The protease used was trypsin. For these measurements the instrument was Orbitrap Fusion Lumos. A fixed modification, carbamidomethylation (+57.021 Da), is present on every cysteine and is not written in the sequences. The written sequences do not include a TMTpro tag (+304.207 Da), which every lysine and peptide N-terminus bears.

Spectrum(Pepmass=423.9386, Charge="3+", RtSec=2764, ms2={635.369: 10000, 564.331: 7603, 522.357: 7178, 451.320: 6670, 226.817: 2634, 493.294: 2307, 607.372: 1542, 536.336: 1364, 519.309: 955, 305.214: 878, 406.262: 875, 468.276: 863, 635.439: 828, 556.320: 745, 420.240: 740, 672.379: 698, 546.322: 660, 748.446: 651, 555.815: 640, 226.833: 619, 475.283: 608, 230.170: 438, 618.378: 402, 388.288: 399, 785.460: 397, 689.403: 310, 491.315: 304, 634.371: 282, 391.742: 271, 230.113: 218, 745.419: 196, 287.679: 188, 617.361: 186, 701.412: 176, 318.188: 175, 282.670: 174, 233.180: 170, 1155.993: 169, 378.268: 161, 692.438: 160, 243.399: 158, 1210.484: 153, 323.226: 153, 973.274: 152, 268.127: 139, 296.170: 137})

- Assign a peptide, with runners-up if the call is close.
  TSAALAK, probability 0.98

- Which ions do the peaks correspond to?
  internal SAA = 230.113 | tag ion = 305.214 | a1 = 378.268 | b1 = 406.262 | y1 = 451.320 | b2-H2O = 475.283 | b2 = 493.294 | y2 = 522.357 | a3 = 536.336 | b3-H2O = 546.322 | b3 = 564.331 | a4 = 607.372 | b4-H2O = 617.361 | b4 = 635.369 | y3 = 635.439 | b5 = 748.446

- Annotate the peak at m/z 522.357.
  That peak, m/z 522.357, is y2: the last 2 residues (AK), charge 1+.

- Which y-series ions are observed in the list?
  y1, y2 and y3.

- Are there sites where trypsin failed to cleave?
  No.